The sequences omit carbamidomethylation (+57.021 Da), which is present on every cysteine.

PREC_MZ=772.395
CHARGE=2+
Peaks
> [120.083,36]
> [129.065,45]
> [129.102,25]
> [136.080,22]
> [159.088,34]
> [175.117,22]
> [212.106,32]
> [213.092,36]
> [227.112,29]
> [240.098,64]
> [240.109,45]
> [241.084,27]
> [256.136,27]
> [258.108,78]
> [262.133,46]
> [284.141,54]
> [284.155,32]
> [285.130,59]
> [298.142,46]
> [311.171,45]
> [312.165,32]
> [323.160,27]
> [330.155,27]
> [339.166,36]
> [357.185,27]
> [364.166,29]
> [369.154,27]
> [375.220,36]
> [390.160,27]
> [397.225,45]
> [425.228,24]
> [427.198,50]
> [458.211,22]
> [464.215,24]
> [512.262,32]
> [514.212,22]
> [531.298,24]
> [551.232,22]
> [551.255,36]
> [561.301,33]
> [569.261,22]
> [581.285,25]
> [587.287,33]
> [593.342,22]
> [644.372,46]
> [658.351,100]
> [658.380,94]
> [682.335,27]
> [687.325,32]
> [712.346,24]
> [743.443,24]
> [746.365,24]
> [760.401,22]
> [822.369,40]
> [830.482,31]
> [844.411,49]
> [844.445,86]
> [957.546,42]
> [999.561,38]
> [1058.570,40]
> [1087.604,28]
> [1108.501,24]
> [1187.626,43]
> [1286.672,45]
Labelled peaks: y3 +IDK at 375.220 | y4 +W at 561.301 | y5 +P at 658.351 | y6 +W at 844.445 | y8 +TL at 1058.570 | y9 +E at 1187.626 | y10 +V at 1286.672 | b2 +EQ at 258.108 | y1-H2O at 129.102 | b2-H2O at 240.098 | b2-NH3 at 241.084 | b3-H2O at 339.166 | b5-H2O at 569.261 | b6-H2O at 682.335 | internal LWP at 397.225
Peptide call: EQVETLWPWIDK, very high, 99%
Modifications: none | Elemental formula: C73H106N16O21 | Share of listed intensity explained: 30% | Backbone bonds with an ion: 7 of 11 | Precursor neutral mass: 1542.775 Da

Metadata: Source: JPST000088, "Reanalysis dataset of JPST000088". The sample was taken from Homo sapiens. Peptides were generated by digestion with trypsin. Run on TripleTOF 5600.